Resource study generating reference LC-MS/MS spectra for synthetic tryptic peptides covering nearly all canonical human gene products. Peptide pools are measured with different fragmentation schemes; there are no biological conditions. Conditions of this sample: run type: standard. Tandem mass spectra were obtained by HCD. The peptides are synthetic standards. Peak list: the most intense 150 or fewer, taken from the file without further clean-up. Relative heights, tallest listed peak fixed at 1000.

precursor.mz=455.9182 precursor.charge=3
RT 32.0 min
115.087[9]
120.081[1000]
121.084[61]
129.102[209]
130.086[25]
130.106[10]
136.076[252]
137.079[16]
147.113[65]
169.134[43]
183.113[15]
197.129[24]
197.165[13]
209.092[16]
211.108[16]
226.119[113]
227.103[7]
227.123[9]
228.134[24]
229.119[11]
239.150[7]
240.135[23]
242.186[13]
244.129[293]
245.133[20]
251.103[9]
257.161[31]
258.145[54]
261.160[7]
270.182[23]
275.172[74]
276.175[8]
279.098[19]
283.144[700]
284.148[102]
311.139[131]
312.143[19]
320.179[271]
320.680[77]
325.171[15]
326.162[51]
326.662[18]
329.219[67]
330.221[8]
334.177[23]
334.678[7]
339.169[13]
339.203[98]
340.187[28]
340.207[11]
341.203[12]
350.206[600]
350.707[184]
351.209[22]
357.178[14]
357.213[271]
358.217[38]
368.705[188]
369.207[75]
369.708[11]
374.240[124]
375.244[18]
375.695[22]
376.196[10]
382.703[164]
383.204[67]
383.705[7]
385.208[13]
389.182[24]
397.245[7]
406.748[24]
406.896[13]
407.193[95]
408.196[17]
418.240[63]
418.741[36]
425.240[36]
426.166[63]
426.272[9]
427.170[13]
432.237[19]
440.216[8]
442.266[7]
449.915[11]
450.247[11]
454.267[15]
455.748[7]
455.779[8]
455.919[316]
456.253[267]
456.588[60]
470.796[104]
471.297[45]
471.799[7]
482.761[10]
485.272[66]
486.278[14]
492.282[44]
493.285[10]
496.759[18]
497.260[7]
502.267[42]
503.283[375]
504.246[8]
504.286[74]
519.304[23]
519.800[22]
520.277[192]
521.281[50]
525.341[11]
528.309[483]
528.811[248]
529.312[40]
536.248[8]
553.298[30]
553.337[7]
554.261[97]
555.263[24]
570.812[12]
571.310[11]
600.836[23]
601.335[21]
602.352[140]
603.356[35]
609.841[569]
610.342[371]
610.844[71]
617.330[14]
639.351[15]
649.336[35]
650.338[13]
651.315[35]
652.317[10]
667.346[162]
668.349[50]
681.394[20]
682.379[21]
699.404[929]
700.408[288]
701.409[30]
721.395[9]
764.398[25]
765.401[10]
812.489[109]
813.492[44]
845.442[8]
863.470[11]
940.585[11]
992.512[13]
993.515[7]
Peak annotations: y1+ = 147.113 | y2+ = 275.172 | y3+ = 374.240 | y4+ = 503.283 | y5+ = 602.352 | y6+ = 699.404 | y6++ = 350.206 | y7+ = 812.489 | y7++ = 406.748 | y8+ = 940.585 | y8++ = 470.796 | y9++ = 528.309 | y10++ = 609.841 | y10+++ = 406.896 | b2+ = 311.139 | b3+ = 426.166 | b4+ = 554.261 | b5+ = 667.346 | b5++ = 334.177 | b6+ = 764.398 | b6++ = 382.703 | b7+ = 863.470 | b7++ = 432.237 | b8+ = 992.512 | b8++ = 496.759 | y1-H2O+ = 129.102 | y1-NH3+ = 130.086 | y2-H2O+ = 257.161 | y2-NH3+ = 258.145 | y3-NH3+ = 357.213 | y4-H2O+ = 485.272 | y6-H2O+ = 681.394 | y6-NH3+ = 682.379 | y6-H2O++ = 341.203 | y9-H2O++ = 519.304 | y10-H2O++ = 600.836 | b4-H2O+ = 536.248 | b5-H2O+ = 649.336 | b5-H2O++ = 325.171 | a2+ = 283.144 | a5+ = 639.351 | precursor-H2O+++ = 449.915 | precursor-NH3+++ = 450.247 | precursor+++ = 455.919 | PV-CO internal = 169.134 | PV internal = 197.129 | VE-H2O internal = 211.108 | VQ internal = 228.134 | VE internal = 229.119 | KI internal = 242.186 | DK internal = 244.129 | YD-CO internal = 251.103 | YD internal = 279.098 | EVQ-H2O internal = 339.169 | EVQ internal = 357.178 | YDK internal = 407.193 | PVEV internal = 425.240 | DKIP internal = 454.267 | YDKI internal = 520.277 | PVEVQ internal = 553.298 | immonium F = 120.081 | immonium Y = 136.076 | immonium F isotope = 121.084 | y1-H2O+ isotope = 130.106 | immonium Y isotope = 137.079 | DK internal isotope = 245.133 | y2+ isotope = 276.175 | a2+ isotope = 284.148 | b2+ isotope = 312.143 | b5++ isotope = 334.678 | y6++ isotope = 350.707 | y6++ 2nd isotope = 351.209 | y3-NH3+ isotope = 358.217 | y3+ isotope = 375.244 | b6++ isotope = 383.204 | b6++ 2nd isotope = 383.705 | YDK internal isotope = 408.196 | b3+ isotope = 427.170 | precursor+++ isotope = 456.253 | precursor+++ 2nd isotope = 456.588 | y8++ isotope = 471.297 | y8++ 2nd isotope = 471.799 | y4-H2O+ isotope = 486.278 | b8++ isotope = 497.260 | y4+ isotope = 504.286 | YDKI internal isotope = 521.281 | y9++ isotope = 528.811 | y9++ 2nd isotope = 529.312 | b4+ isotope = 555.263 | y10-H2O++ isotope = 601.335 | y5+ isotope = 603.356 | y10++ isotope = 610.342 | y10++ 2nd isotope = 610.844 | b5-H2O+ isotope = 650.338 | b5+ isotope = 668.349 | y6+ isotope = 700.408 | y6+ 2nd isotope = 701.409 | b6+ isotope = 765.401 | y7+ isotope = 813.492 | b8+ isotope = 993.515
Suggested sequence: FYDKIPVEVQK (confidence 0.99)
PTMs: none; Calculated monoisotopic mass: 1364.7340 Da; Explained intensity: 87%; Bond coverage: 10 of 10; Precursor neutral mass: 1364.733 Da; Residues whose order the peaks leave open: none